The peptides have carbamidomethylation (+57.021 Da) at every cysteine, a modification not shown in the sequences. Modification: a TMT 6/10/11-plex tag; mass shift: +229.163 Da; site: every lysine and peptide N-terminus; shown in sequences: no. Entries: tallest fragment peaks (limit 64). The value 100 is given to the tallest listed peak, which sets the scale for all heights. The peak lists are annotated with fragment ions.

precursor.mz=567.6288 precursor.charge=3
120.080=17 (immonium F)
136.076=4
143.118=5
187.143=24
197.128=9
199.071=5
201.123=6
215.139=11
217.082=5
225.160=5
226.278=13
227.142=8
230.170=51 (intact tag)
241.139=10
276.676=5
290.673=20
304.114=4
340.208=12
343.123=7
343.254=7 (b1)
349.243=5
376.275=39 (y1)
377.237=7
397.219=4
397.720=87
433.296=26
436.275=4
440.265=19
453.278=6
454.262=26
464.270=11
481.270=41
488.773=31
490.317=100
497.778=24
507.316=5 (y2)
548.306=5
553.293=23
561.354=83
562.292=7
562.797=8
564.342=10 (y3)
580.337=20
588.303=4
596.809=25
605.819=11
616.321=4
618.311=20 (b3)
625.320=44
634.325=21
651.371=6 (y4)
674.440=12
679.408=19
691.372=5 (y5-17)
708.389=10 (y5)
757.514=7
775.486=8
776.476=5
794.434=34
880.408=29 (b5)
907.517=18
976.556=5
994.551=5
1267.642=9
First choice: ICDFDLGSGMK
P(correct): 0.90
Mods: only the fixed ones; Chemical formula: C68[13C]8H123N15[15N]2O22S2; Monoisotopic mass: 1699.8679 Da; Matched intensity: 18%; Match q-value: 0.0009; Source protein: MAP kinase-interacting serine/threonine-protein kinase 1 (MKNK1, Q9BUB5); Position in protein: 230-240; Species: Homo sapiens; Neutral mass: 1699.865 Da; Order not shown by the fragments: C2-D3, F4-D5

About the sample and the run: Species of origin: Homo sapiens. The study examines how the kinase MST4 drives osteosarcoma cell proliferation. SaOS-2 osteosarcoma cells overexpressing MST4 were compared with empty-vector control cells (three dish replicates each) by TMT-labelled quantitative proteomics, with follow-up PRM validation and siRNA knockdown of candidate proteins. Recorded for this sample: strain: SaOS-2; material: osteosarcoma cells; tmt mix: MST4 overexpression and empty vector control, three replicates each. Proteolytic enzyme: trypsin. Run on Orbitrap Fusion, fragmented with HCD.